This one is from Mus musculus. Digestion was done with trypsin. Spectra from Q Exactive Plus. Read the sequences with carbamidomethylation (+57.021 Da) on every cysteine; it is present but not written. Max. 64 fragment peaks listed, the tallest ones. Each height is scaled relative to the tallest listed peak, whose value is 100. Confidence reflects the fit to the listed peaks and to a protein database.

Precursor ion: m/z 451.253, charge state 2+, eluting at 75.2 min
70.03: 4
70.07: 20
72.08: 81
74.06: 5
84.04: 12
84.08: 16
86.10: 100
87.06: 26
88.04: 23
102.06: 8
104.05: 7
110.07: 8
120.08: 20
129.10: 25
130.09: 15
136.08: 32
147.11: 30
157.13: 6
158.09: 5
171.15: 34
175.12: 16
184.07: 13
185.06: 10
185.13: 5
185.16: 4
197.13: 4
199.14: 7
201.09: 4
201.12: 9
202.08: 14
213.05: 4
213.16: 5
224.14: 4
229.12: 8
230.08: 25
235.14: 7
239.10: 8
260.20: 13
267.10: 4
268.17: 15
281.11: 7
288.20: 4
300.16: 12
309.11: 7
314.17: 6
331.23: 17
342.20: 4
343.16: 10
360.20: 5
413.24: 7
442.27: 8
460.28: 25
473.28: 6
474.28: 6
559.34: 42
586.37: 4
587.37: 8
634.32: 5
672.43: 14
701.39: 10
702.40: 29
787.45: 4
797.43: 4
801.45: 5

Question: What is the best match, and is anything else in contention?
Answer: NDLVEALK (99%)

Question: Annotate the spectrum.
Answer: 147.11 [y1 +K] | 260.20 [y2 +L] | 331.23 [y3 +A] | 460.28 [y4 +E] | 559.34 [y5 +V] | 672.43 [y6 +L] | 787.45 [y7 +D] | 230.08 [b2 +ND] | 343.16 [b3 +L] | 129.10 [y1-H2O] | 130.09 [y1-NH3] | 442.27 [y4-H2O] | 213.05 [b2-NH3] | 87.06 [a1] | 202.08 [a2] | 157.13 [internal AL-CO] | 185.13 [internal AL] | 185.16 [internal LV-CO] | 201.09 [internal EA] | 201.12 [internal DL-CO] | 213.16 [internal LV] | 229.12 [internal DL] | 300.16 [internal VEA] | 314.17 [internal EAL] | 342.20 [internal LVE] | 413.24 [internal LVEA] | 72.08 [imm V] | 84.04 [imm E-H2O] | 84.08 [imm K-NH3] | 86.10 [imm L/I] | 88.04 [imm D] | 102.06 [imm E]

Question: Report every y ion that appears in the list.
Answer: y1, y2, y3, y4, y5, y6 and y7.

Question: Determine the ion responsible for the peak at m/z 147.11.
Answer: m/z: 147.11 | Ion: y1 | Description: the last residue (K), charge 1+

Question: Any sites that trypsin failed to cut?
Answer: Missed cleavages: none.